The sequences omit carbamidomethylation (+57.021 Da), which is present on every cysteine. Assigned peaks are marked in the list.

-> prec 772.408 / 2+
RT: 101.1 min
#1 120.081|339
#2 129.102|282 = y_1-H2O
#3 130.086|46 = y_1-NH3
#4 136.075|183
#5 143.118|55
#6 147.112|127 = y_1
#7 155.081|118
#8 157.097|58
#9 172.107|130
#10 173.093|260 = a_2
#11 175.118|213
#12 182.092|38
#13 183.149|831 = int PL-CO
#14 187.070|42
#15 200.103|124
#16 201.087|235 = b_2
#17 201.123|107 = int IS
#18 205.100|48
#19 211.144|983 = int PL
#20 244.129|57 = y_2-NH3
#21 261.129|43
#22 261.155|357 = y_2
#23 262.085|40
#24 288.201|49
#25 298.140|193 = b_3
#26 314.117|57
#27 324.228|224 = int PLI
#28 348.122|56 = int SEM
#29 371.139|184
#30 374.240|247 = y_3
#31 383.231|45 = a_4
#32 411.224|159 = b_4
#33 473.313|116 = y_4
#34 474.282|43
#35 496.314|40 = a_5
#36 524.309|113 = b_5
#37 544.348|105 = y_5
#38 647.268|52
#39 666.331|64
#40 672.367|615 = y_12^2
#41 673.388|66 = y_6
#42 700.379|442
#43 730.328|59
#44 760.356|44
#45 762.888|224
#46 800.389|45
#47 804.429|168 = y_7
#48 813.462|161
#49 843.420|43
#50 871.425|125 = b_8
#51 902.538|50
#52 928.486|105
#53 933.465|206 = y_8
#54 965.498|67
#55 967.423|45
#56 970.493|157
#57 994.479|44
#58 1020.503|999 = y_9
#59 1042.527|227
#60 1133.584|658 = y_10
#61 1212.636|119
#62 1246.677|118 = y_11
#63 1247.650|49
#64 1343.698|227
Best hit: AEPLISEMEAVINK (0.99)
Modifications: none; Formula: C67H114N16O23S; Calculated mass: 1542.7963 Da; Share of listed intensity explained: 65%; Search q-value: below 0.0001; Organism: Escherichia coli; Residues whose order the peaks leave open: A1-E2

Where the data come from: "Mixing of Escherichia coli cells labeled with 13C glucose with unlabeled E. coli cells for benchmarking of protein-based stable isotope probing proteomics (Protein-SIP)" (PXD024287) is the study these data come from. Sample organism: Escherichia coli. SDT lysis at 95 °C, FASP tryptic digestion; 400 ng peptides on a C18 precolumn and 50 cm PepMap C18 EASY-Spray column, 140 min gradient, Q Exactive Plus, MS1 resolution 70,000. Sample conditions: strain: K-12; material: cell pellet; medium: M9 minimal medium with glucose. For digestion, trypsin was used. Spectra were acquired by HCD fragmentation; the instrument was Q Exactive Plus.